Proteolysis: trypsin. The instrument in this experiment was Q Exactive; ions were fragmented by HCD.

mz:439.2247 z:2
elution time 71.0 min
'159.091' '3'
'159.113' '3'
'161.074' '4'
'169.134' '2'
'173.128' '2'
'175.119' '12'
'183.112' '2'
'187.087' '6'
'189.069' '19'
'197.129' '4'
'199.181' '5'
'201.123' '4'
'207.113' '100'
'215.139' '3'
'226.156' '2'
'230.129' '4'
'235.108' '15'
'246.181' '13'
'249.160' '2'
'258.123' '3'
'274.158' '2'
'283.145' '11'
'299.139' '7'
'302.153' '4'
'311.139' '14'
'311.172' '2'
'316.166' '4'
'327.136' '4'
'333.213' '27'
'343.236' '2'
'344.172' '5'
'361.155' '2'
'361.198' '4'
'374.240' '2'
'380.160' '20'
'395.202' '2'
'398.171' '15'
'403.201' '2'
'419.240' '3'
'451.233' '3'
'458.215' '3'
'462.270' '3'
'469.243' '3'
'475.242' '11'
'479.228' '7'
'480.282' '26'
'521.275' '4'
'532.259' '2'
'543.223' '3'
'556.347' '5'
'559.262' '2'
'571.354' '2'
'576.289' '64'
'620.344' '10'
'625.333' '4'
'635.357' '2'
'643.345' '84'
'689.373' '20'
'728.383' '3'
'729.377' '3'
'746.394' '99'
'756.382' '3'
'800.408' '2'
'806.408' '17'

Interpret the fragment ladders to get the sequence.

Precursor m/z = 439.2247, charge = 2+, neutral mass = 876.435 Da.

Reading the y ions from the C-terminus, with water plus a proton (19.018) as the start:
y1 175.119: +156.101 = R
y2 361.198: +186.079 = W
y3 475.242: +114.044 = N
y4 576.289: +101.047 = T
y5 689.373: +113.084 = L/I
y6 746.394: +57.021 = G
Gap between the last y ion and the whole peptide (MH+): 131.05 = M

Start at 1.007 (a proton) and follow the b series from the N-terminus:
b2 189.069: +188.062 = a gap consistent with G + M, or S + T
b3 302.153: +113.084 = L/I
b4 403.201: +101.048 = T
Step from the final b ion to the whole peptide (MH+ - H2O): 456.23 = an unassigned stretch

The matched peptide reads MGITNWR and has a calculated mass of 876.428 Da. These steps cannot tell L from I.

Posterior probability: 90%
Identified fragments: 159.091 is W immonium | 161.074 is a2 | 175.119 is y1 | 189.069 is b2 | 274.158 is a3 | 302.153 is b3 | 344.172 is y2-NH3 | 361.198 is y2 | 403.201 is b4 | 458.215 is y3-NH3 | 475.242 is y3 | 559.262 is y4-NH3 | 576.289 is y4 | 689.373 is y5 | 728.383 is y6-H2O | 746.394 is y6